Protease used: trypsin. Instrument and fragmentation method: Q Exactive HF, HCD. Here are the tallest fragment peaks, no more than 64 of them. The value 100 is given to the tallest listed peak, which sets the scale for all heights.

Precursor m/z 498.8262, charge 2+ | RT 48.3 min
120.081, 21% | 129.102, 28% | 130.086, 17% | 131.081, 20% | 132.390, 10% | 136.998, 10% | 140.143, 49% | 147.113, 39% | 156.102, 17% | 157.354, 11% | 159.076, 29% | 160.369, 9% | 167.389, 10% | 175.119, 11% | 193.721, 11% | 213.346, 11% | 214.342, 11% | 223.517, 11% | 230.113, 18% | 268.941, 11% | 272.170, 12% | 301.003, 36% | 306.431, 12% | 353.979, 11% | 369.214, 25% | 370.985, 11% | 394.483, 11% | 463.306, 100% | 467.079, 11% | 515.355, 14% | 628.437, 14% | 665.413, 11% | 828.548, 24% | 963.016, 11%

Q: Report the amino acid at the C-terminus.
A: Lysine (K).

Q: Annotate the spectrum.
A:
147.113 y1 +K
515.355 y5
628.437 y6 +I
828.548 y7 +K[+72.0211]
463.306 y8²⁺ +P
369.214 b3 +APK[+72.0211]
129.102 y1-H2O
130.086 y1-NH3

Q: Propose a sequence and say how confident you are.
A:
#1 APK[+72.0211]IAALLK (fairly high)